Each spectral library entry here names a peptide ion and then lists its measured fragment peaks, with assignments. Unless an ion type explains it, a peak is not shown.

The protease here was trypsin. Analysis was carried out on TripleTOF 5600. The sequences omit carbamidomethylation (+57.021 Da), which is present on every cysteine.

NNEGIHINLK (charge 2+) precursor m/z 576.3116
| 102.056 | 25 | <immonium E>
| 110.073 | 88 | <immonium H>
| 229.091 | 50 | <b2>
| 260.196 | 100 | <y2>
| 358.139 | 50 | <b3>
| 374.241 | 62 | <y3>
| 437.217 | 38 | <internal EGIH>
| 487.328 | 50 | <y4>
| 519.287 | 38 | <y9++>
| 567.798 | 38 | <precursor-NH3++>
| 624.383 | 50 | <y5>
| 777.473 | 25 | <y7-NH3>
| 794.476 | 25 | <y7>
| 923.518 | 75 | <y8>
Certainty: confident, 99%

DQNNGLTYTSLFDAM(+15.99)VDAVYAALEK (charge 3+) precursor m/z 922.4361
| 120.078 | 8 | <immonium F>
| 244.090 | 7 | <b2>
| 276.155 | 10 | <y2>
| 306.147 | 6 | <internal YAA>
| 334.104 | 9 | <internal DAM(+15.99)>
| 389.236 | 14 | <y3>
| 460.276 | 20 | <y4>
| 472.181 | 7 | <b4>
| 529.195 | 13 | <b5>
| 531.307 | 14 | <y5>
| 625.247 | 13 | <b6-NH3>
| 642.286 | 25 | <b6>
| 648.821 | 7 | <y12++>
| 694.374 | 57 | <y6>
| 725.318 | 10 | <b7-H2O>
| 726.301 | 13 | <b7-NH3>
| 743.343 | 15 | <b7>
| 793.451 | 27 | <y7>
| 864.484 | 21 | <y8>
| 906.388 | 16 | <b8>
| 979.508 | 100 | <y9>
| 989.439 | 13 | <b9-H2O>
| 1007.447 | 16 | <b9>
| 1076.485 | 9 | <b10-H2O>
| 1078.577 | 50 | <y10>
| 1189.549 | 12 | <b11-H2O>
| 1207.578 | 10 | <b11>
| 1225.619 | 28 | <y11>
| 1261.615 | 4 | <y23++>
| 1296.658 | 14 | <y12>
| 1336.597 | 3 | <b12-H2O>
| 1347.672 | 4 | <y13-CH4SO>
| 1354.612 | 9 | <b12>
| 1411.678 | 25 | <y13>
| 1469.643 | 5 | <b13>
| 1494.741 | 6 | <y14-CH4SO>
| 1540.679 | 11 | <b14>
| 1540.725 | 5 | <y14-H2O>
| 1558.747 | 19 | <y14>
| 1687.706 | 18 | <b15>
| 2124.012 | 9 | <y19>
Certainty: confident, 99%

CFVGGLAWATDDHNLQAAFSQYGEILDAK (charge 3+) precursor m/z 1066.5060
| 218.149 | 2 | <y2>
| 280.111 | 13 | <a2>
| 308.104 | 10 | <b2>
| 333.180 | 4 | <y3>
| 379.181 | 1 | <a3>
| 407.173 | 9 | <b3>
| 446.266 | 3 | <y4>
| 464.191 | 1 | <b4>
| 559.346 | 3 | <y5>
| 634.301 | 4 | <b6>
| 705.347 | 5 | <b7>
| 745.407 | 5 | <y7>
| 829.383 | 1 | <b15++>
| 891.403 | 1 | <b8>
| 908.470 | 7 | <y8>
| 928.929 | 2 | <b17++>
| 962.464 | 3 | <b9>
| 1019.511 | 3 | <y9-NH3>
| 1036.540 | 2 | <y9>
| 1060.497 | 3 | <precursor-H2O+++>
| 1123.563 | 12 | <y10>
| 1154.061 | 5 | <y21++>
| 1227.063 | 3 | <b22++>
| 1270.626 | 10 | <y11>
| 1282.598 | 9 | <y23++>
| 1339.164 | 2 | <y24++>
| 1341.672 | 8 | <y12>
| 1396.171 | 15 | <y26++>
| 1412.715 | 7 | <y13>
| 1445.718 | 9 | <y27++>
| 1490.702 | 1 | <b27++>
| 1785.785 | 2 | <b16>
| 1927.854 | 2 | <b18>
| 2074.950 | 2 | <b19>
| 2236.066 | 2 | <y20>
| 2493.170 | 6 | <y22>
| 2734.306 | 2 | <y25>
| 3197.503 | 100 | <precursor>
Certainty: confident, 99%